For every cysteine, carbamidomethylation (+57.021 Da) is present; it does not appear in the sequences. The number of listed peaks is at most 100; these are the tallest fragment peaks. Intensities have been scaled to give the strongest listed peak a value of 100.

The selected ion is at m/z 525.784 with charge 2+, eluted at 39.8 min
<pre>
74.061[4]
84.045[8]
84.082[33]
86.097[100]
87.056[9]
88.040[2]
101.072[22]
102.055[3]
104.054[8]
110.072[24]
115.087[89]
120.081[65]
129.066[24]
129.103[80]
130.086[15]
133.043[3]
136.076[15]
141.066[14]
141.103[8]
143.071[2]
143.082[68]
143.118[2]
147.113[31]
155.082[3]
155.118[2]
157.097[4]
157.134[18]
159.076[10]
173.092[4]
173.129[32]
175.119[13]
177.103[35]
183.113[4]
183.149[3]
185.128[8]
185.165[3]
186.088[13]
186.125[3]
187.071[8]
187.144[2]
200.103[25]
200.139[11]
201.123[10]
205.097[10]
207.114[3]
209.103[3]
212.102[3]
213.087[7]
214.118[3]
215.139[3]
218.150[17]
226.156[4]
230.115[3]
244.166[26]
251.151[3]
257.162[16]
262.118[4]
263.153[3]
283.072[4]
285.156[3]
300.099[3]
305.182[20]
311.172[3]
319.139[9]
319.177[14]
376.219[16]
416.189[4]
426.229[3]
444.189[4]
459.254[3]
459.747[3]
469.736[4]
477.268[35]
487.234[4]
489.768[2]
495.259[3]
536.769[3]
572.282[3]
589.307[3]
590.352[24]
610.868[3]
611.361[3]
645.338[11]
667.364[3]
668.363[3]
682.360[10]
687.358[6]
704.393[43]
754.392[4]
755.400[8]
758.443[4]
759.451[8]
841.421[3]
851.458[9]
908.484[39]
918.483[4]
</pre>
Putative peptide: AAGFNLTASAK, probability 0.99
Modifications: none; Formula: C46H75N13O15; Cleavages seen: 9 of 10; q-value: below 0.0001; Protein match: Serine-type D-Ala-D-Ala carboxypeptidase (Pden_1757, A1B2W0); Taxon: Paracoccus denitrificans; Precursor neutral mass: 1049.553 Da
Fragment assignments: immonium T at 74.061, immonium K-NH3 at 84.082, immonium L/I at 86.097, immonium N at 87.056, internal-AG-CO at 101.072, a2 at 115.087, immonium F at 120.081, internal-AG at 129.066, y1-H2O at 129.103, y1-NH3 at 130.086, internal-AS-H2O at 141.066, b2 at 143.082, y1 at 147.113, internal-TA-H2O at 155.082, internal-AS at 159.076, internal-TA at 173.092, internal-GF-CO at 177.103, internal-LT-CO at 187.144, b3 at 200.103, y2-H2O at 200.139, y2-NH3 at 201.123, internal-GF at 205.097, internal-ASA-H2O at 212.102, internal-LT at 215.139, y2 at 218.150, internal-ASA at 230.115, internal-FN at 262.118, y3 at 305.182, internal-GFN at 319.139, y4 at 376.219, b5-NH3 at 444.189, y5-H2O at 459.254, y5 at 477.268, y6 at 590.352, y7 at 704.393, y8 at 851.458, y9 at 908.484

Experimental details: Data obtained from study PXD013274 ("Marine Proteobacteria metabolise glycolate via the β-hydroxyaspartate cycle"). The sample derives from Paracoccus denitrificans PD1222. Mid-exponential cells in minimal medium with succinate or glycolate; SDS lysis with heat and sonication, TCEP reduction, iodoacetamide alkylation, SP3 cleanup, trypsin digestion, C18 desalting; LC-MS/MS on Q Exactive. Sample conditions: strain: PD1222; material: cells; time: mid-exponential phase; extract: SDS lysate, tryptic peptides (SP3). Protease used: trypsin. The experiment used Q Exactive as its mass spectrometer.